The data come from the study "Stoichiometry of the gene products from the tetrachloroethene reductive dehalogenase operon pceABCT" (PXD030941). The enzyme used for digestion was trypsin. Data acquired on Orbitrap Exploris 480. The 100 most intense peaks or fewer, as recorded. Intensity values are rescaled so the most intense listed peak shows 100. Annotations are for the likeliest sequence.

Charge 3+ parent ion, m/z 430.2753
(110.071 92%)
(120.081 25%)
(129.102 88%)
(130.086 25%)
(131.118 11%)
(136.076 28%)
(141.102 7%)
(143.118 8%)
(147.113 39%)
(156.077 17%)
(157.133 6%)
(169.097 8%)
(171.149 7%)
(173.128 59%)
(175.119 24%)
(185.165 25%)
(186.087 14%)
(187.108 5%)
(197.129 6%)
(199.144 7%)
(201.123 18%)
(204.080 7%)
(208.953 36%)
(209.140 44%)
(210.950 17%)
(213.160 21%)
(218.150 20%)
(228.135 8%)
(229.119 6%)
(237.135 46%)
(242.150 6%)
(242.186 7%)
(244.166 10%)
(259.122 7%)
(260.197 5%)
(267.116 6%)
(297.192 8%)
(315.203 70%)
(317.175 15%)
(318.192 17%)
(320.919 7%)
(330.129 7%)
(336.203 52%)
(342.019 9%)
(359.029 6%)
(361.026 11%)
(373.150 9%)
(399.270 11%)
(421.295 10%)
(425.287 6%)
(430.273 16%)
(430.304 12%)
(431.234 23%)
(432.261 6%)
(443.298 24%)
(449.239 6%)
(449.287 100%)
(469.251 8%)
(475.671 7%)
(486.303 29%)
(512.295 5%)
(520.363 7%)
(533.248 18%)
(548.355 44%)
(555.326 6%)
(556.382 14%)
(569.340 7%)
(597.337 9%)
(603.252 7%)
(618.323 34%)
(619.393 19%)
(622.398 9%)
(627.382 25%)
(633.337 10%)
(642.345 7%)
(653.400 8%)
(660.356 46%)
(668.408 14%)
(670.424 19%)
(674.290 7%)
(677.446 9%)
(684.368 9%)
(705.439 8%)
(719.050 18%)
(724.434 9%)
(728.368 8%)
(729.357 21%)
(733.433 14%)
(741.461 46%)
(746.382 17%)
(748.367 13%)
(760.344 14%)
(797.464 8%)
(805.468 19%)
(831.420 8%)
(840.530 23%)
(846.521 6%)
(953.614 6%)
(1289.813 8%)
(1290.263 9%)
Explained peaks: y1 at 147.11, y2 at 218.15, y3 at 315.20, y4 at 443.30, y5 at 556.38, y6 at 670.42, y7 at 741.46, y8 at 840.53, y9 at 953.61, b2 at 237.14, b3 at 336.20, b4 at 449.29, b5 at 548.36, b6 at 619.39, b7 at 733.43, b8 at 846.52, y1-18 at 129.10, y1-17 at 130.09, y2-17 at 201.12, y3-18 at 297.19, y4-18 at 425.29, y6-17 at 653.40, y7-17 at 724.43, b3-18 at 318.19, a2 at 209.14, a4 at 421.30, a5 at 520.36, a7 at 705.44, precursor(3+) at 430.27, int. PA-28 at 141.10, int. PA at 169.10, int. VV-28 at 171.15, int. VI-28 at 185.17, int. AN at 186.09, int. VV at 199.14, int. VI at 213.16, int. NL at 228.14, int. LK at 242.19, imm(H) at 110.07
Suggested sequence: HVVIVANLKPAK, probability 0.99
Modified residues: none | Molecular formula: C60H105N17O14 | Mass error: +1.1 ppm